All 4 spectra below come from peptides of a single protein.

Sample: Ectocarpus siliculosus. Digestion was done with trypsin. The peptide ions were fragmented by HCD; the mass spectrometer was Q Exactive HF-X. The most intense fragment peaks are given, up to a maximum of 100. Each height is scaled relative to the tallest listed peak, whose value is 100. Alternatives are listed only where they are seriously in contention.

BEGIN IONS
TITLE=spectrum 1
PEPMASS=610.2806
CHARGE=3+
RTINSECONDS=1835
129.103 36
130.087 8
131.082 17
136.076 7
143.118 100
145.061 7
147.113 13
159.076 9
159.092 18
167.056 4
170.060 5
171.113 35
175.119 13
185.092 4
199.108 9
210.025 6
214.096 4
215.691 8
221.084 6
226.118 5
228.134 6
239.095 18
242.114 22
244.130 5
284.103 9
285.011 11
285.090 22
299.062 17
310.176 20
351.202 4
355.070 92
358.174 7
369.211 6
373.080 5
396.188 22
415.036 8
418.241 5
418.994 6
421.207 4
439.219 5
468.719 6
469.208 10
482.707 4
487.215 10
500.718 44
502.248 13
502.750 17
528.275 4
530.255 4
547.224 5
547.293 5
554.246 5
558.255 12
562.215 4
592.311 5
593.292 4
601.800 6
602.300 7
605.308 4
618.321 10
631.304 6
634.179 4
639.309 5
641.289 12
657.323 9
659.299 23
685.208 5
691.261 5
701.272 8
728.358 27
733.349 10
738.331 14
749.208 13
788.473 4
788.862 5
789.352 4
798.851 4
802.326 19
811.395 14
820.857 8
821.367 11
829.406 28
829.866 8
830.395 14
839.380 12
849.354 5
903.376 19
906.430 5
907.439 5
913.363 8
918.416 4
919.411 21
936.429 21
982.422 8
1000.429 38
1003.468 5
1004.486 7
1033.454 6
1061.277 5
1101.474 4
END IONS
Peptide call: GLGGDKEATPTTM(ox)DEYK
ID confidence: near certain, 99%
Ion assignments:
* 129.103 = y1-H2O
* 130.087 = y1-NH3
* 136.076 = imm Y
* 143.118 = a2
* 147.113 = y1
* 171.113 = b2
* 228.134 = b3
* 310.176 = y2
* 358.174 = int. GGDK
* 421.207 = y3-H2O
* 439.219 = y3
* 468.719 = y8-CH4SO++
* 500.718 = y8++
* 528.275 = b6
* 554.246 = y4
* 562.215 = int. PTTM(ox)D
* 639.309 = b7-H2O
* 657.323 = b7
* 691.261 = int. PTTM(ox)DE
* 728.358 = b8
* 738.331 = y6-CH4SO
* 802.326 = y6
* 811.395 = b9-H2O
* 820.857 = y15-H2O++
* 829.406 = b9
* 829.866 = y15++
* 839.380 = y7-CH4SO
* 903.376 = y7
* 936.429 = y8-CH4SO
* 982.422 = y8-H2O
* 1000.429 = y8
* 1101.474 = y9

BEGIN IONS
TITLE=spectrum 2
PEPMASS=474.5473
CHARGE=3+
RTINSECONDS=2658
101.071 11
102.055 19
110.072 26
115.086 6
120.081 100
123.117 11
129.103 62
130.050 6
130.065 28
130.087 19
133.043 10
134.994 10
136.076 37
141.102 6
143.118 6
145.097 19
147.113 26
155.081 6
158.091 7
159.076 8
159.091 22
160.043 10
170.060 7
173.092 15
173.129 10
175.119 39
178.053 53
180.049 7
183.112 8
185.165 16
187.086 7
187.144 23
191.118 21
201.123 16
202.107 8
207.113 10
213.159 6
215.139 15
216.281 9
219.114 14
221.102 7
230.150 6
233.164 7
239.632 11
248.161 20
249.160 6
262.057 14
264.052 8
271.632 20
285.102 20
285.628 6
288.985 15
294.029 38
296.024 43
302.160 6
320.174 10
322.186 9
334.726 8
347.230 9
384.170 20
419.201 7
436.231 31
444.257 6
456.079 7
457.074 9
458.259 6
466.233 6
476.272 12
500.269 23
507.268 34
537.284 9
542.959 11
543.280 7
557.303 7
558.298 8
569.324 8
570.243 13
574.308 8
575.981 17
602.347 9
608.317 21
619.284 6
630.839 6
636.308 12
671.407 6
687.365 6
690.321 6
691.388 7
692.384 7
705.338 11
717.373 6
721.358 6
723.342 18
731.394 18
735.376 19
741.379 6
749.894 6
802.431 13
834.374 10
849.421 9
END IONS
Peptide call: HM(ox)VWEDTANFR
ID confidence: near certain, 99%
Ion assignments:
* 102.055 = imm E
* 110.072 = imm H
* 120.081 = imm F
* 158.091 = y1-NH3
* 159.091 = imm W
* 175.119 = y1
* 221.102 = b2-CH4SO
* 285.102 = b2
* 285.628 = b4++
* 320.174 = b3-CH4SO
* 322.186 = y2
* 384.170 = b3
* 419.201 = y3-NH3
* 436.231 = y3
* 507.268 = y4
* 608.317 = y5
* 705.338 = y6-H2O
* 723.342 = y6
* 834.374 = y7-H2O

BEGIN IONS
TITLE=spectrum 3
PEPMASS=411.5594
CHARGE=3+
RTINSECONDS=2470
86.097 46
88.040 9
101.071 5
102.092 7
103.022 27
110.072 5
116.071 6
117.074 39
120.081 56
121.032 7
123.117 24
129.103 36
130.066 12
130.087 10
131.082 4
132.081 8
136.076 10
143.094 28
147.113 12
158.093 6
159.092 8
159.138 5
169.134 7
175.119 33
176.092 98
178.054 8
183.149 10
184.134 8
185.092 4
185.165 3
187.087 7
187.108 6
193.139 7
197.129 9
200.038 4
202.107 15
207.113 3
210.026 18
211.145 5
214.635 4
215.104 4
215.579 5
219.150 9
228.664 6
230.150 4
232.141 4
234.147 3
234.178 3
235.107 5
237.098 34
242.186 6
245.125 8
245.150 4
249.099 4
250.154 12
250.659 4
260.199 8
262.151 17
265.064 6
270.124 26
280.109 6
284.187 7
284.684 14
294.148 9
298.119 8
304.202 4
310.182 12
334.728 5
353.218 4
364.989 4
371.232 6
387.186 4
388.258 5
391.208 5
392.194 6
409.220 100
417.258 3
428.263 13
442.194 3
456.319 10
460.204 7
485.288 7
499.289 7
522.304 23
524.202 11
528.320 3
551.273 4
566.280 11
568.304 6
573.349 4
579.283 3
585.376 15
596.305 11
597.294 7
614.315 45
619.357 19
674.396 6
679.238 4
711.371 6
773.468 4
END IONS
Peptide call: KLEQDPLFSR
ID confidence: near certain, 99%
Ion assignments:
* 86.097 = imm L/I
* 88.040 = imm D
* 101.071 = imm Q
* 120.081 = imm F
* 158.093 = y1-NH3
* 175.119 = y1
* 242.186 = b2
* 245.125 = y2-NH3
* 262.151 = y2
* 310.182 = y5++
* 353.218 = b3-H2O
* 371.232 = b3
* 391.208 = y3-H2O
* 392.194 = y3-NH3
* 409.220 = y3
* 499.289 = b4
* 522.304 = y4
* 596.305 = b5-H2O
* 597.294 = b5-NH3
* 614.315 = b5
* 619.357 = y5
* 711.371 = b6

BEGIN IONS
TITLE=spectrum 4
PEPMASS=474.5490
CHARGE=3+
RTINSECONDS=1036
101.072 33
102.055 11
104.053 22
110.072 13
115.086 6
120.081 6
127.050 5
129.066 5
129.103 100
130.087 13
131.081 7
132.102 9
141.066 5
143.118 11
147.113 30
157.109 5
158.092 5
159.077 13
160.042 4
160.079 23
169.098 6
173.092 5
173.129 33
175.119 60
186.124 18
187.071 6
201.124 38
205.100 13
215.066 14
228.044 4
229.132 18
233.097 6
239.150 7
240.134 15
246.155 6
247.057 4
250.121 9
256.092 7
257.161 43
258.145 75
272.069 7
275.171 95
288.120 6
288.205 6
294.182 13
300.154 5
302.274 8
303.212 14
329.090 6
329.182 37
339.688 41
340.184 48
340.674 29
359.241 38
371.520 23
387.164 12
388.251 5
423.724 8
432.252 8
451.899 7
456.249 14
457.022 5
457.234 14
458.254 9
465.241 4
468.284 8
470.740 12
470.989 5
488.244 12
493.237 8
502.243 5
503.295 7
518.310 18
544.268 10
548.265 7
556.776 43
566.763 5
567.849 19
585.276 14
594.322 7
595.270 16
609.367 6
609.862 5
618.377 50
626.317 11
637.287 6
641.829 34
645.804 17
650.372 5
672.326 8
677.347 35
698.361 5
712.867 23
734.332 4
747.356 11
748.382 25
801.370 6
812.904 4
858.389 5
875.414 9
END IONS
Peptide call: MTGEQQEDAREK
ID confidence: near certain, 99%
Ion assignments:
* 101.072 = imm Q
* 102.055 = imm E
* 104.053 = imm M
* 129.103 = y1-H2O
* 130.087 = y1-NH3
* 147.113 = y1
* 205.100 = a2
* 233.097 = b2
* 258.145 = y2-H2O
* 432.252 = y3
* 493.237 = y8-H2O++
* 502.243 = y8++
* 503.295 = y4
* 566.763 = y9++
* 595.270 = y10++
* 637.287 = y11-NH3++
* 645.804 = y11++
* 747.356 = y6
* 858.389 = y7-NH3
* 875.414 = y7

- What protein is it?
  Thioredoxin domain-containing protein (Esi_0094_0038, D7G910).

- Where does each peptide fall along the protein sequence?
  HMVWEDTANFR (82-92), MTGEQQEDAREK (144-155), KLEQDPLFSR (156-165), GLGGDKEATPTTMDEYK (169-185).

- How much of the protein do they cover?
  They account for 50 of the protein's 185 residues (27%).